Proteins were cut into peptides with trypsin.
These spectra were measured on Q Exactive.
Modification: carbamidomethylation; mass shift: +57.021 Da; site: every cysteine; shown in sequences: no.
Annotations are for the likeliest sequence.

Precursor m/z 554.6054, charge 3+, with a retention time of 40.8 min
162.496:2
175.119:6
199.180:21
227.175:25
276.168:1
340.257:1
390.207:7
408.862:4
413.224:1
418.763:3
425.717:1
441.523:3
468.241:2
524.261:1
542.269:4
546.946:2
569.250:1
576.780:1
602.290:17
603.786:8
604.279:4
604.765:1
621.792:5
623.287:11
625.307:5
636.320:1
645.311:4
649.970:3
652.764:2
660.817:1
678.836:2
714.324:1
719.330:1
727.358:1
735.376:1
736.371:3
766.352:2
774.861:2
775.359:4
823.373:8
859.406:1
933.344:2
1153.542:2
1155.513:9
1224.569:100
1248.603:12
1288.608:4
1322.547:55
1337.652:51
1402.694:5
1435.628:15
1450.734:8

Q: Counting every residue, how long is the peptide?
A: Peptide length = 14 residues.

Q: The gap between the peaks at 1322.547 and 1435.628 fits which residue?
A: The two peaks differ by 113.081; this matches leucine or isoleucine (L/I), residue mass 113.084.

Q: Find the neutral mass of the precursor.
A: Taking the proton mass 1.00728 off the m/z and then multiplying by 3 gives 1660.794 Da.

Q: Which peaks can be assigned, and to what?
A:
* 175.119 = y1
* 276.168 = y2
* 390.207 = y3
* 602.290 = y5
* 1322.547 = y11
* 441.523 = y11^3
* 1435.628 = y12
* 774.861 = y13^2
* 227.175 = b2
* 340.257 = b3
* 1224.569 = y11-98
* 652.764 = y11-18^2
* 1337.652 = y12-98
* 1450.734 = y13-98
* 766.352 = y13-17^2
* 199.180 = a2

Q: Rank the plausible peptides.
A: ILIPERGNS[Phospho]PDNTR (near certain)